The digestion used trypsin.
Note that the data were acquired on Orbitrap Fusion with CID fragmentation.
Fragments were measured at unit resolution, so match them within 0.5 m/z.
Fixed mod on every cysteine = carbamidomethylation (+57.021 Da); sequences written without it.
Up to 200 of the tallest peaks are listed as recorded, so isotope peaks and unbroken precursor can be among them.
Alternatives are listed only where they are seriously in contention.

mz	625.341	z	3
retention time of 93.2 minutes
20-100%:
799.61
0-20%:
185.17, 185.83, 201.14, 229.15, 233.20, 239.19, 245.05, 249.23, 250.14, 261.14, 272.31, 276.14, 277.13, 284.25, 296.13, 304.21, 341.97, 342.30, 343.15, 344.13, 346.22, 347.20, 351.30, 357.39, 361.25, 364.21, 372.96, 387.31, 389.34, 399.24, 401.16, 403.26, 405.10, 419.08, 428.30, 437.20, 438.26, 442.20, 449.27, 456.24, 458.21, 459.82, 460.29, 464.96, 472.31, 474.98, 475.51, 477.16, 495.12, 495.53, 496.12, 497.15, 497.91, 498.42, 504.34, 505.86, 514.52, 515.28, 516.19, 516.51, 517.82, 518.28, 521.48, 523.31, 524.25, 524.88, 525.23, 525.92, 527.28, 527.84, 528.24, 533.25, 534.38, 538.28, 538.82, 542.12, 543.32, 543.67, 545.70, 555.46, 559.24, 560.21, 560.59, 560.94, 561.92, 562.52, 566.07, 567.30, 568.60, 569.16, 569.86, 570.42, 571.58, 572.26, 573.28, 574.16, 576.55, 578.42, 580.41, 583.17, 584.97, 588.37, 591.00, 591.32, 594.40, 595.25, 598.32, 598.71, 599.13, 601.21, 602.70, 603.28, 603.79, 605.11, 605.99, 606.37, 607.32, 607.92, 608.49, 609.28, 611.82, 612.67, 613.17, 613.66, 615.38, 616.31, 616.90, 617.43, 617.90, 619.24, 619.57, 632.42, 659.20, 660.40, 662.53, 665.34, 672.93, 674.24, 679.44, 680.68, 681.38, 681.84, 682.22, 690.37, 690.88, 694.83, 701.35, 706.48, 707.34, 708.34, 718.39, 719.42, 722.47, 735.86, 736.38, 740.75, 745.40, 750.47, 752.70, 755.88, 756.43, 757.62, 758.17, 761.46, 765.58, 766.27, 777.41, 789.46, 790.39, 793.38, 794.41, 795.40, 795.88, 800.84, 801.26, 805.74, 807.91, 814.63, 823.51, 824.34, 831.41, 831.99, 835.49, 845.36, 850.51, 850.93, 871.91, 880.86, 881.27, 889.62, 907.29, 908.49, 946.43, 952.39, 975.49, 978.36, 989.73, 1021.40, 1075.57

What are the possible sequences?
LYSMQLPINLKPDSVR (prob. 99%)

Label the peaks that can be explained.
m/z 361.25: y3
m/z 573.28: y5
m/z 701.35: y6
m/z 569.86: y10++
m/z 690.37: y12++
m/z 755.88: y13++
m/z 799.61: y14++
m/z 277.13: b2
m/z 364.21: b3
m/z 736.38: b6
m/z 346.22: b3-H2O
m/z 718.39: b6-H2O
m/z 249.23: a2
m/z 619.24: precursor-H2O+++

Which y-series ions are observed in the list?
y3, y5, y6, y10, y12, y13 and y14.

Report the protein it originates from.
Uncharacterized protein (AB1Y20_001442, A0AB34K8E6), residues 344 to 359.

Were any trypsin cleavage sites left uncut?
The peptide contains none.

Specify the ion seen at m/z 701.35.
What appears at m/z 701.35 is y6, namely the last 6 residues (KPDSVR), charge 1+.